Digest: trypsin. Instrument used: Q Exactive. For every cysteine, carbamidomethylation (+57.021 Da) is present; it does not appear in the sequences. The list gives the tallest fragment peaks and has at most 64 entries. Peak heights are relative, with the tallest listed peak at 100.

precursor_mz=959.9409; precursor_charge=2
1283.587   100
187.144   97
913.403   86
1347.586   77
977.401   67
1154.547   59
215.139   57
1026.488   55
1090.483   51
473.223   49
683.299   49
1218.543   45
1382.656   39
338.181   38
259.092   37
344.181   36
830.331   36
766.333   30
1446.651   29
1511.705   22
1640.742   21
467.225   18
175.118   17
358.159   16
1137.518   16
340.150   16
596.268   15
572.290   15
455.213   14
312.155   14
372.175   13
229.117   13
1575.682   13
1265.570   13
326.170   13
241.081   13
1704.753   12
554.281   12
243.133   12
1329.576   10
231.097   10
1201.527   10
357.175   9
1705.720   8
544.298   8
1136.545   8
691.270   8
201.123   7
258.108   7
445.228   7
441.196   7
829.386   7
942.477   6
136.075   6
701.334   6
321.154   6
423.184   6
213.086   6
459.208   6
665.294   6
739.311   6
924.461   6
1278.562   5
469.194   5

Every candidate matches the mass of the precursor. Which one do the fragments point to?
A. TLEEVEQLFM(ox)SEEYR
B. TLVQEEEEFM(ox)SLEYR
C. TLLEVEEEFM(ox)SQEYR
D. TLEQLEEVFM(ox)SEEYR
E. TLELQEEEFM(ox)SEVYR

TLEEVEQLFM(ox)SEEYR (A). Series b and y, matched ions: 20 for A, 8 for B, 5 for C, 12 for D and 6 for E.

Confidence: near certain, 99%
Fragment ions: {"136.08": "immonium Y", "175.12": "y1+", "187.14": "a2+", "201.12": "int(EV-CO)", "215.14": "b2+", "229.12": "int(EV)", "231.10": "int(EE-CO)", "241.08": "int(EE-H2O)", "243.13": "int(LE)", "258.11": "int(EQ)", "259.09": "int(EE)", "321.15": "y2-NH3+", "326.17": "b3-H2O+", "338.18": "y2+", "340.15": "int(EEV-H2O)", "344.18": "b3+", "357.18": "int(VEQ)", "358.16": "int(EEV)", "372.18": "int(LEE)", "445.23": "a4+", "455.21": "b4-H2O+", "467.23": "y3+", "473.22": "b4+", "544.30": "a5+", "554.28": "b5-H2O+", "572.29": "b5+", "596.27": "y4+", "665.29": "y5-H2O+", "683.30": "y5+", "701.33": "b6+", "766.33": "y6-CH4SO+", "829.39": "b7+", "830.33": "y6+", "913.40": "y7-CH4SO+", "924.46": "b8-H2O+", "942.48": "b8+", "977.40": "y7+", "1026.49": "y8-CH4SO+", "1090.48": "y8+", "1154.55": "y9-CH4SO+", "1201.53": "y9-NH3+", "1218.54": "y9+", "1283.59": "y10-CH4SO+", "1329.58": "y10-H2O+", "1347.59": "y10+", "1382.66": "y11-CH4SO+", "1446.65": "y11+", "1511.71": "y12-CH4SO+", "1575.68": "y12+", "1640.74": "y13-CH4SO+", "1704.75": "y13+"}